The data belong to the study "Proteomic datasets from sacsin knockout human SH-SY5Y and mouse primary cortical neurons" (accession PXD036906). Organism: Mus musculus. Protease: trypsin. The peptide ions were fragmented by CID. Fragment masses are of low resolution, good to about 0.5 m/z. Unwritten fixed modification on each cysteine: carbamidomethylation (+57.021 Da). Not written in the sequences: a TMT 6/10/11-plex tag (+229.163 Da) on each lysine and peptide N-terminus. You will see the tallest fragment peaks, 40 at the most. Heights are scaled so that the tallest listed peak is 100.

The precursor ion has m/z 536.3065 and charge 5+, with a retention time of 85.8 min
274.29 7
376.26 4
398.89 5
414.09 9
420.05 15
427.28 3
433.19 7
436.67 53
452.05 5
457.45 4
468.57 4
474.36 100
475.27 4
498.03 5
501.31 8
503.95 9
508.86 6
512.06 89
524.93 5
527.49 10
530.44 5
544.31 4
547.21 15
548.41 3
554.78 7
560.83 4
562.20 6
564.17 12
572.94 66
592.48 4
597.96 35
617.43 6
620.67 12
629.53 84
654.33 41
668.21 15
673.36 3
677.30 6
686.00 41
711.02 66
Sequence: GHLDNISNNLLIGAINIENGK (secure)
Error: -0.1 ppm
Share of listed intensity explained: 47%
Backbone bonds with an ion: 7 of 20
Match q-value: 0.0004
Protein's organism: Mus musculus
Neutral mass: 2676.496 Da
Explained peaks: [(376.26, "y1"), (433.19, "y2"), (547.21, "y3"), (572.94, "y9++"), (597.96, "b9++"), (620.67, "y10-H2O++ or y10-NH3++"), (629.53, "y10++"), (654.33, "b10++"), (686.00, "y11++"), (711.02, "b11++")]